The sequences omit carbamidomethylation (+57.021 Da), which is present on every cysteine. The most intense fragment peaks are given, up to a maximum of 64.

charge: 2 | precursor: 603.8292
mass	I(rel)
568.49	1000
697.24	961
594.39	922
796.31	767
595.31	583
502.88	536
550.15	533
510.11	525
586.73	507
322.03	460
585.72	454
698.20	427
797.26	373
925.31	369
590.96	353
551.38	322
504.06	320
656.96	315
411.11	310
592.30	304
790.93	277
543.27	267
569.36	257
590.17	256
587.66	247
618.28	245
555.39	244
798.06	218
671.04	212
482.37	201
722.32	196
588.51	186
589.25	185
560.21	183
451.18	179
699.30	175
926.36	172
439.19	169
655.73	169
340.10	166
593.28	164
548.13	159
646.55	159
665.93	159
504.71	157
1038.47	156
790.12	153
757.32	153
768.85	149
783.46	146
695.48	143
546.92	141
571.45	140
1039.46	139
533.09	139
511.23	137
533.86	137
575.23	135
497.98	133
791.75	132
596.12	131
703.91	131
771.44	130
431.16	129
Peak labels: y2 +FR (322.03) | y3 +E (451.18) | y4 +V (550.15) | y5 +F (697.24) | y6 +V (796.31) | y7 +E (925.31) | y8 +L (1038.47) | y9++ +P (568.49) | b4 (411.11) | b5 +V (510.11) | y4-NH3 (533.09) | precursor-H2O++ (594.39) | b5 iso1 (511.23) | y5 iso1 (698.20) | y6 iso1 (797.26) | y7 iso1 (926.36)
Putative peptide: APLEVFVEFR (prob. 99%)
PTMs: none
Precursor error: -0.5 ppm
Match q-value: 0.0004
Residues the ladder does not order: F9-R10

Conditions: Proteins were cut into peptides with trypsin. Note that fragmentation was by CID. Fragment masses are of low resolution, good to about 0.5 m/z.